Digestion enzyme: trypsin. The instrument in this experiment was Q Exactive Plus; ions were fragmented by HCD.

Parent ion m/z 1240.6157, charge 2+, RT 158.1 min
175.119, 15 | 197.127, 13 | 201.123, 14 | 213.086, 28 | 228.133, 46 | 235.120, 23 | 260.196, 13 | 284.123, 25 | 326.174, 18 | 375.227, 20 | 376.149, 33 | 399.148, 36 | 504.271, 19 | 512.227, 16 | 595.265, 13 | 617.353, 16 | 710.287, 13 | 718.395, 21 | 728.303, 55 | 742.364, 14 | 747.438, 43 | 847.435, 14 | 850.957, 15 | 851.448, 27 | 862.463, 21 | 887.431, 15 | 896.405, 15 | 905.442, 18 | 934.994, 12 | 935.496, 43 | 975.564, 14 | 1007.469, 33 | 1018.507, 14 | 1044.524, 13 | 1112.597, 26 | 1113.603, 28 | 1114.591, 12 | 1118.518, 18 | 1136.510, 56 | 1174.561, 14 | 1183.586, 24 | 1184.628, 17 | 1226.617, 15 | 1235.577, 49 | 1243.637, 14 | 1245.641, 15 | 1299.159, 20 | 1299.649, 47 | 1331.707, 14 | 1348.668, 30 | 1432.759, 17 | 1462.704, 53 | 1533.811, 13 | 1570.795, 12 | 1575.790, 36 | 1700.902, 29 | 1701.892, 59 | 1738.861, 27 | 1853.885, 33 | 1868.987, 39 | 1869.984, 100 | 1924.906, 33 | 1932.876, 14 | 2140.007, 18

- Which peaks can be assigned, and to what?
  260.196 y2 +LK | 375.227 y3 +D | 504.271 y4 +E | 617.353 y5 +L | 718.395 y6 +T | 847.435 y7 +E | 1007.469 y8 +C(+57.02) | 1136.510 y9 +Q(+0.98) | 1235.577 y10 +V | 1348.668 y11 +L | 1462.704 y12 +N | 1575.790 y13 +L | 1738.861 y14 +Y | 1853.885 y15 +D | 1924.906 y16 +A | 2140.007 y18 +SQ | 228.133 b3 +AGV | 742.364 b8 | 905.442 b9 +Y | 1018.507 b10 +L | 1245.641 b12 +NL | 1118.518 y9-H2O | 887.431 b9-H2O

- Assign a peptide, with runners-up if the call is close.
  * AGVLSQADYLNLVQ(+0.98)C(+57.02)ETLEDLK (99%)

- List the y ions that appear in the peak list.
  y2, y3, y4, y5, y6, y7, y8, y9, y10, y11, y12, y13, y14, y15, y16 and y18.